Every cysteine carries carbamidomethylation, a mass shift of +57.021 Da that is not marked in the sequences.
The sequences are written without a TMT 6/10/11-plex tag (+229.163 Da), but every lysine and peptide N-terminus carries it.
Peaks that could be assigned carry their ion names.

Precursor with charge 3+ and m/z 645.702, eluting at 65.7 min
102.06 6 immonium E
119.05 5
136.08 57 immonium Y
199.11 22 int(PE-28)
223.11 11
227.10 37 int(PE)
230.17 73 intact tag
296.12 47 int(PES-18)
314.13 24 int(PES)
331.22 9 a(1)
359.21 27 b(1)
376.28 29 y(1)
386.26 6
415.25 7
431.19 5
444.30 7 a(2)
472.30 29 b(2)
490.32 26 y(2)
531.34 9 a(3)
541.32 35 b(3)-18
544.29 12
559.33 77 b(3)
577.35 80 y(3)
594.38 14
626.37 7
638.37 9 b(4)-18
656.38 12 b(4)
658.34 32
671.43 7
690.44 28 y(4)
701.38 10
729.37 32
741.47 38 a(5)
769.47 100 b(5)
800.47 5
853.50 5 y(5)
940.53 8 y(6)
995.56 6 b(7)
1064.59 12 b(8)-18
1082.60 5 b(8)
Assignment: ELSPLPESYLSNK
Confidence in the match: 0.99
PTMs: only the fixed ones; Monoisotopic mass: 1934.0766 Da; Matched intensity: 84%; Cleavages seen: 11 of 12; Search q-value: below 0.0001; Taxon: Mus musculus; Neutral mass: 1934.084 Da

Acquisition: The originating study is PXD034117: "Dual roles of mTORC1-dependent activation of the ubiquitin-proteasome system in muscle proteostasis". The analysed material came from Mus musculus. Sample details: material: skeletal muscle. Proteins were subjected to digestion with trypsin. Analysis was carried out on Q Exactive HF.